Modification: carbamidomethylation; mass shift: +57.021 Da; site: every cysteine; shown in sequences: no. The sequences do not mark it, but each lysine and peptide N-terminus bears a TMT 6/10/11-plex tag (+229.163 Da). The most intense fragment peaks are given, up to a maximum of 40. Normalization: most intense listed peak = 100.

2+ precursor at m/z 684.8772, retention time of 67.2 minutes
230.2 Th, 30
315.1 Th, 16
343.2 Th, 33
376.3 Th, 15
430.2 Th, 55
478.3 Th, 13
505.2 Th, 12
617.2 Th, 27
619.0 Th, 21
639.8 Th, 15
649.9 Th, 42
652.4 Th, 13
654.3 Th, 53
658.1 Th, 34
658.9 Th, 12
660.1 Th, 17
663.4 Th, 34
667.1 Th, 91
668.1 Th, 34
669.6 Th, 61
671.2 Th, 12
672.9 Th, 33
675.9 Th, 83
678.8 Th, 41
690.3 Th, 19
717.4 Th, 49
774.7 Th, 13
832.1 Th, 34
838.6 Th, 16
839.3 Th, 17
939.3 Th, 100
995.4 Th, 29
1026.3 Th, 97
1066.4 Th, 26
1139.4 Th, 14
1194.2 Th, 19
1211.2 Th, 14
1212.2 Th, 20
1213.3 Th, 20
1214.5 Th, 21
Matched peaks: 315.1 a1, 343.2 b1, 430.2 b2, 675.9 precursor-H2O 2+, 939.3 y8, 995.4 b7, 1026.3 y9, 1066.4 b8
Best hit: LSPAAYYAQR, 0.99
PTMs: only the fixed ones
Formula: C60[13C]4H98N15[15N]O17
Calculated monoisotopic mass: 1367.7400 Da
Mass error: -0.1 ppm
Explained intensity: 34%
Organism: Mus musculus
Measured neutral mass: 1367.740 Da

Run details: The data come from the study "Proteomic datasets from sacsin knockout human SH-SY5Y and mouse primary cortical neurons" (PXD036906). The material is from Mus musculus. Peptides were produced with trypsin as the protease. The technique used to fragment the peptides was CID. Fragment masses are of low resolution, good to about 0.5 m/z.